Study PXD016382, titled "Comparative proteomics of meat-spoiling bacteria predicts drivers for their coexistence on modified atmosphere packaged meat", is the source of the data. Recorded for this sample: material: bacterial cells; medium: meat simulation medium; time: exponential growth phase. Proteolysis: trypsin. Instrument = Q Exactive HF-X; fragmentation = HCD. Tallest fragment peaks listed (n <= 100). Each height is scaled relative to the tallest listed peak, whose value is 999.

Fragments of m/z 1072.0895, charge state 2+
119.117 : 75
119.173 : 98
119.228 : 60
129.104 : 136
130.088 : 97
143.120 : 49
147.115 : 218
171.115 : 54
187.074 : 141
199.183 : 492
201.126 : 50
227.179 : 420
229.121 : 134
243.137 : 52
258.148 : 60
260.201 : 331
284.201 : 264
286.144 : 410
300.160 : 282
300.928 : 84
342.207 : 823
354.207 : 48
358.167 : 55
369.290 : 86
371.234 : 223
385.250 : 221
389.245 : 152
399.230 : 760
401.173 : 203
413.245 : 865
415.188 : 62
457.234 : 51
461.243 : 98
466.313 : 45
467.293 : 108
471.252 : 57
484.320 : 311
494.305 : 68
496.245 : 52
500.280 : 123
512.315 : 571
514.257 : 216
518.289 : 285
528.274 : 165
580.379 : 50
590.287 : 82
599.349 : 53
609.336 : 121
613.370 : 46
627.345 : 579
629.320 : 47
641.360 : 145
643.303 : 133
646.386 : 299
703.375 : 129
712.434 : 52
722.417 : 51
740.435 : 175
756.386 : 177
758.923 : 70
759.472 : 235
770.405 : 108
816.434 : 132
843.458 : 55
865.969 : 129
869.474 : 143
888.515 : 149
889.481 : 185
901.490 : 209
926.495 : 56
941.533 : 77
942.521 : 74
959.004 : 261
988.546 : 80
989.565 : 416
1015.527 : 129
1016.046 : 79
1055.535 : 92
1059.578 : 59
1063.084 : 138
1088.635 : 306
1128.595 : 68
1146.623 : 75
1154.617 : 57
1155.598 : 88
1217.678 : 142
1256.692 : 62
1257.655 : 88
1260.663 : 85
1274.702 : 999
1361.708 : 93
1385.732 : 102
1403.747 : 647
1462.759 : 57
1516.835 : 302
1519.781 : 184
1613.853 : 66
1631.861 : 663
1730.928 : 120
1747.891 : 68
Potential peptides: {"LLDAVDLEGEVTELKEELK": "confident"}
Modifications: none; Theoretical neutral mass: 2142.1307 Da; Precursor error: +15.7 ppm; Matched intensity: 78%; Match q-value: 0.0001; Source protein: DNA-directed RNA polymerase subunit beta' (rpoC, P77839); Location: 178-196; Organism: Brochothrix thermosphacta; Observed mass: 2142.164 Da; Residues whose order the peaks leave open: none
Ions assigned: y1-H2O 129.104, y1-NH3 130.088, int AV-CO 143.120, y1 147.115, int AV 171.115, int DA 187.074, a2 199.183, int VT 201.126, b2 227.179, int LD 229.121, int LE 243.137, int KE 258.148, y2 260.201, int DAV 286.144, int LDA 300.160, b3 342.207, int DLE 358.167, y3-H2O 371.234, a4 385.250, y3 389.245, int LDAV 399.230, int DAVD 401.173, b4 413.245, int DLEG 415.188, int VDLE 457.234, a5 484.320, b5-H2O 494.305, y4-H2O 500.280, b5 512.315, y4 518.289, a6 599.349, b6 627.345, y5 646.386, a7 712.434, b7-H2O 722.417, b7 740.435, y13²⁺ 758.923, y6 759.472, y14²⁺ 816.434, y15²⁺ 865.969, b8 869.474, y7 888.515, y16²⁺ 901.490, b9 926.495, y17²⁺ 959.004, y8 989.565, b10 1055.535, precursor-H2O²⁺ 1063.084, y9 1088.635, b11 1154.617, y10 1217.678, y11-H2O 1256.692, y11 1274.702, y12-H2O 1385.732, y12 1403.747, y13 1516.835, y14-H2O 1613.853, y14 1631.861, y15 1730.928
Another precursor seems to contribute: IIGIDLGTTNSAVSVLEGGEAK (2+, m/z 1072.59): b3 284.201, y5 461.243, y6 590.287, y7 703.375, y9 889.481, y10 988.546, y11 1059.578, y12 1146.623, y13 1260.663, y14 1361.708, y15 1462.759, y16 1519.781, y18 1747.891